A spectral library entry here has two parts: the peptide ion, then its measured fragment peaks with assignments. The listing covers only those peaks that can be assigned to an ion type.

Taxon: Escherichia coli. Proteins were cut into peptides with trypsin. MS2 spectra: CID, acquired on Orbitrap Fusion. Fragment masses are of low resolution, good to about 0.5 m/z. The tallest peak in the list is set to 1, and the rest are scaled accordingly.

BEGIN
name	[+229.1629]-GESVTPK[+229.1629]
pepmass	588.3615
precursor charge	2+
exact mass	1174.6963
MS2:
1) 259.04 : 0.046 = a1+
2) 376.16 : 0.329 = y1+
3) 388.24 : 0.096 = a2+
4) 416.08 : 0.397 = b2+
5) 473.34 : 1.000 = y2+
6) 474.19 : 0.059 = y2+ M+1
7) 485.14 : 0.063 = b3-H2O+
8) 503.17 : 0.378 = b3+
9) 556.24 : 0.085 = y3-H2O+
10) 574.26 : 0.492 = y3+
11) 575.12 : 0.107 = y3+ M+1
12) 579.23 : 0.631 = prec-H2O++
13) 602.29 : 0.320 = b4+
14) 673.24 : 0.298 = y4+
15) 685.19 : 0.092 = b5-H2O+
16) 703.35 : 0.564 = b5+
17) 760.43 : 0.447 = y5+
18) 800.39 : 0.048 = b6+
19) 889.34 : 0.074 = y6+
END
Certainty: 99%

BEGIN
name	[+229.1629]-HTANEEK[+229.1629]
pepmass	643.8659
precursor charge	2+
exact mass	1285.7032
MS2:
1) 339.22 : 0.066 = a1+
2) 367.07 : 0.131 = b1+
3) 376.13 : 0.116 = y1+
4) 377.26 : 0.023 = y1+ M+1
5) 468.04 : 0.063 = b2+
6) 505.37 : 0.228 = y2+
7) 521.17 : 0.070 = b3-H2O+
8) 634.98 : 1.000 = prec-H2O++
9) 653.19 : 0.035 = b4+
10) 748.39 : 0.139 = y4+
11) 782.34 : 0.168 = b5+
12) 819.40 : 0.200 = y5+
13) 911.53 : 0.191 = b6+
14) 920.40 : 0.563 = y6+
15) 921.24 : 0.042 = y6+ M+1
END
Certainty: 99%